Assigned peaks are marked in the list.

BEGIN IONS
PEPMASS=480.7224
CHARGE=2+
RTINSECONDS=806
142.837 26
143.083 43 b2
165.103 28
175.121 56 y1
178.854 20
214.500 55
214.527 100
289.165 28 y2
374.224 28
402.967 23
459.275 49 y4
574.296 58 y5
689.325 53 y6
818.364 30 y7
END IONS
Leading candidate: AAEDDAVNR
ID confidence: 99%
Mods: none; Elemental formula: C37H61N13O17; Calculated mass: 959.4308 Da; Mass error: -0.6 ppm; Bonds covered: 6 of 8; Protein: Uncharacterized protein Rv1813c (Rv1813c, P9WLS1); Residues the ladder does not order: A6-V7

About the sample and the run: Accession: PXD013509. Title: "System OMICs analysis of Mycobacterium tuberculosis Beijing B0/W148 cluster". Material from Mycobacterium tuberculosis was analysed. Proteogenomic and multi-omics characterisation of Mycobacterium tuberculosis strain RUS_B0, a representative of the Beijing B0/W148 cluster, compared with reference strain H37Rv. Label-free proteomics of cultured cells was combined with genome and RNA-seq data to find expression differences, correct gene start sites and identify new genes; the H37Rv proteome came from a separate dataset. Recorded for this sample: material: cells; medium: Middlebrook 7H9 with OADC; extract: whole-cell lysate, in-gel trypsin digest. The digesting enzyme was trypsin. Instrument for these spectra: Q Exactive.